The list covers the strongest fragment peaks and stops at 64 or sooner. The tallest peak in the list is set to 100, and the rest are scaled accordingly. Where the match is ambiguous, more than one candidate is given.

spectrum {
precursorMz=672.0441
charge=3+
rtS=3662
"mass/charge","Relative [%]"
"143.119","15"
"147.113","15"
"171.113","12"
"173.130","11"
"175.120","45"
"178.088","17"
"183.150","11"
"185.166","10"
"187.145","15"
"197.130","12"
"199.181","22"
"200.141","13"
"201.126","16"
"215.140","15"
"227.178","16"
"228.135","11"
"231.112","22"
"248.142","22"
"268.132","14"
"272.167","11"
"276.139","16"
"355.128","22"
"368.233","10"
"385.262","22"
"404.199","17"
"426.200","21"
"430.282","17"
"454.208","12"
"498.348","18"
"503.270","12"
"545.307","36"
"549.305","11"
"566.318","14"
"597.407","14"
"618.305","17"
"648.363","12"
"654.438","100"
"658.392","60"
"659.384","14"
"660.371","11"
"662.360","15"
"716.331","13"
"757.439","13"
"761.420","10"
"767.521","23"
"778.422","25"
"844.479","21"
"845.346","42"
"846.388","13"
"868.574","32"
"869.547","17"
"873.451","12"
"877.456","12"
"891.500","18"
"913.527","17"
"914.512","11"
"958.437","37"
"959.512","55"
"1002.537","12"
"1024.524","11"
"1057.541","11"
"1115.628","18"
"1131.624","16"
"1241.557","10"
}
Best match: [Carbamidomethyl]-AFQVDPTSGSVTLGVLPLR (confidence 0.75)
Matched peaks: 175.120 y1, 248.142 a2, 276.139 b2, 368.233 y3-NH3, 385.262 y3, 404.199 b3, 498.348 y4, 503.270 b4, 618.305 b5, 654.438 y6, 767.521 y7, 868.574 y8

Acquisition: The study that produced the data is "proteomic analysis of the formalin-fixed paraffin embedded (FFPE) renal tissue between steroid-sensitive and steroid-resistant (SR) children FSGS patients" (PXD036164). Sample organism: Homo sapiens. Conditions of this sample: material: kidney biopsy, formalin-fixed paraffin-embedded; clinical group: focal segmental glomerulosclerosis (children). Peptides were produced with trypsin as the protease. Run on Q Exactive HF, fragmented with HCD.